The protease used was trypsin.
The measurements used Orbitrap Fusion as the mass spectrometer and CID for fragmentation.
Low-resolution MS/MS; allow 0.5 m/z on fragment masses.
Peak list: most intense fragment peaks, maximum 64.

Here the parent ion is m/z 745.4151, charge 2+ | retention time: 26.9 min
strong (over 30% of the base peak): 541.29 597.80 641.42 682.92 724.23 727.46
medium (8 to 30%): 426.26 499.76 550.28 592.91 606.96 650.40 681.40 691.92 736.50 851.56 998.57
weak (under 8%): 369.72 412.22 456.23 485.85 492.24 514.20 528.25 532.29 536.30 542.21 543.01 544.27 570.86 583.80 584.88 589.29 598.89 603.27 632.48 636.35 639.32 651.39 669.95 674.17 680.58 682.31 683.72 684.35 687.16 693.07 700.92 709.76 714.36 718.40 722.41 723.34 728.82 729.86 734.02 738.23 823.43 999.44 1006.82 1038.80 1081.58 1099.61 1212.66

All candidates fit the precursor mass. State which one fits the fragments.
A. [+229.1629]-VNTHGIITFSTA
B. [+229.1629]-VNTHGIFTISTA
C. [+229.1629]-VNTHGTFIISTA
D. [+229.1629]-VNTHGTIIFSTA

B

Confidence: 0.99
What each peak is: b2-NH3 at 426.26 | b7++ at 499.76 | b8++ at 550.28 | b9++ at 606.96 | y6 at 639.32 | b10++ at 650.40 | b4 at 681.40 | b4 isotope at 682.31 | b11-H2O++ at 691.92 | precursor-H2O++ at 736.50 | b6 at 851.56 | b7 at 998.57 | b7 isotope at 999.44 | b8-H2O at 1081.58 | b8 at 1099.61 | b9 at 1212.66